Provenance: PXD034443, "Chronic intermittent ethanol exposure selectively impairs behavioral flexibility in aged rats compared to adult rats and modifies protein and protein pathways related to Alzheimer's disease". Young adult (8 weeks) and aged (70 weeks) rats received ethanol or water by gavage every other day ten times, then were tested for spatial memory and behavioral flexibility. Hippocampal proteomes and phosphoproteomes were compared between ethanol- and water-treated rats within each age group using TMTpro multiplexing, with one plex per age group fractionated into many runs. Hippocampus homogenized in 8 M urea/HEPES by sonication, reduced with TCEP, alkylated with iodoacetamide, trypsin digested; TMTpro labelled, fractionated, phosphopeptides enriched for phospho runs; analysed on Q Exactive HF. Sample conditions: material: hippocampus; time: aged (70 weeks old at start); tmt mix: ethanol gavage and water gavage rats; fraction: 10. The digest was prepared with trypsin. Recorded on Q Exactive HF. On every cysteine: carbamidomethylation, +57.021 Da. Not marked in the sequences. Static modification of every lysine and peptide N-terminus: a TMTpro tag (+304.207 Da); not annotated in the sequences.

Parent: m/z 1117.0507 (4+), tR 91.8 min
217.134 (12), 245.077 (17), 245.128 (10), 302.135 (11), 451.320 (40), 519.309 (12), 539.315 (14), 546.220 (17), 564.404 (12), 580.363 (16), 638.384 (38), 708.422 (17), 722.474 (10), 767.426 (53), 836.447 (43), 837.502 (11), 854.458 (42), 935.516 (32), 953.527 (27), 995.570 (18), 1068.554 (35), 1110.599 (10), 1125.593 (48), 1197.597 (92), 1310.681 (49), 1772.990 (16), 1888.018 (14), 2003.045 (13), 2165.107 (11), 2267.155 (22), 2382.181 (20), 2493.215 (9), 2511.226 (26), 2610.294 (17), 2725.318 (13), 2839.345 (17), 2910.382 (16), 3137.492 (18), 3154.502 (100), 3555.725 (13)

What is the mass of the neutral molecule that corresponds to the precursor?
Mass (neutral) 4464.174 Da, computed as (m/z − 1.00728) × 4.

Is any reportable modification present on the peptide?
None to report.

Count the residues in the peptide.
Number of residues: 31.

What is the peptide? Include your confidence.
SFVESVDEIPFADDVEDTYDDKTEDSSLQEK
Certainty: high, 99%

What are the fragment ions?
1197.60 (b(8)+), 767.43 (b(4)+), 1310.68 (b(9)+), 836.45 (b(5)-H2O+), 854.46 (b(5)+), 451.32 (y(1)+), 638.38 (b(3)+), 1068.55 (b(7)+), 935.52 (b(6)-H2O+), 953.53 (b(6)+), 2511.23 (y(16)+), 2267.16 (y(14)+), 2382.18 (y(15)+), 995.57 (y(6)+), 3137.49 (y(22)-H2O+), 546.22 (internal PFADD), 2610.29 (y(17)+), 708.42 (y(3)+), 245.08 (internal DE), 580.36 (y(2)+), 1772.99 (y(10)+), 1888.02 (y(11)+), 539.32 (b(2)+), 2725.32 (y(18)+), 2003.05 (y(12)+), 217.13 (internal PF-CO), 302.14 (internal SVD), 245.13 (internal PF), 1110.60 (y(7)+), 2493.22 (y(16)-H2O+)

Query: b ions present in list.
b2, b3, b4, b5, b6, b7, b8 and b9.